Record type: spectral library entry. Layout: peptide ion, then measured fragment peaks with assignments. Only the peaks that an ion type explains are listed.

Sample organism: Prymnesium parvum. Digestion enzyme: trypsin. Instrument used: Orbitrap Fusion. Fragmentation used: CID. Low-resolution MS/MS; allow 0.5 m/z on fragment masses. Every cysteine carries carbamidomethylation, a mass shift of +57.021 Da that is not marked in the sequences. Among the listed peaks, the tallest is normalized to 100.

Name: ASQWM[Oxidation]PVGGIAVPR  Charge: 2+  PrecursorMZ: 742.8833
865.55 100.0% "y(9)"
733.85 47.6% "prec-H2O++"
272.30 47.4% "y(2)"
1213.71 41.9% "b(12)"
620.24 40.5% "b(5)"
669.40 19.2% "y(7)"
371.27 16.9% "y(3)"
1012.54 15.8% "y(10)"
442.33 14.1% "y(4)"
1198.57 12.6% "y(11)"
816.45 11.8% "b(7)"
602.33 10.7% "b(5)-H2O"
1026.55 10.2% "b(10)-NH3"
Estimated probability: 0.99